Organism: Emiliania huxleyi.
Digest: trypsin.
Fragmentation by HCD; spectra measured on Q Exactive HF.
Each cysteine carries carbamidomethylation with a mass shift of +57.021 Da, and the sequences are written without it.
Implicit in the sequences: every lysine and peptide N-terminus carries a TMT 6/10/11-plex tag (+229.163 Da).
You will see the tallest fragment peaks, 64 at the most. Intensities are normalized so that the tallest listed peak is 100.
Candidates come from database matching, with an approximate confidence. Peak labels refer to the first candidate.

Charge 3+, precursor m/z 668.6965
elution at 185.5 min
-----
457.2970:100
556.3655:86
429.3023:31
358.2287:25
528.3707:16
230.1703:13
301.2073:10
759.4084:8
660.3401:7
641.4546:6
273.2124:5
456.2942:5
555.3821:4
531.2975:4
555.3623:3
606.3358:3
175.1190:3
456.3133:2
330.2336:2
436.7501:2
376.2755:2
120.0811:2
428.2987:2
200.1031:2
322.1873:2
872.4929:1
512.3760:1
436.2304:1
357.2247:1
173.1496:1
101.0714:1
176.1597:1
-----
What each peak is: y1 +R 175.1190, y2 +F 322.1873, y3 +N 436.2304, y5 +GL 606.3358, b3 +SVD 531.2975, b4 +E 660.3401, b5 +V 759.4084, b6 +L 872.4929, Imm-Q 101.0714, Imm-F 120.0811, cleaved tag 230.1703
Suggested sequence: SVDEVLAAGAQQGLNFR (0.90)
Modifications: only the fixed ones; Elemental formula: C84[13C]4H143N24[15N]O28; Monoisotopic mass: 2003.0639 Da; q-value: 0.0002; Source protein: Glycine cleavage system P protein (EHUX00137_LOCUS7302, A0A7S3W3A5); Residues: 437-453; Observed mass: 2003.068 Da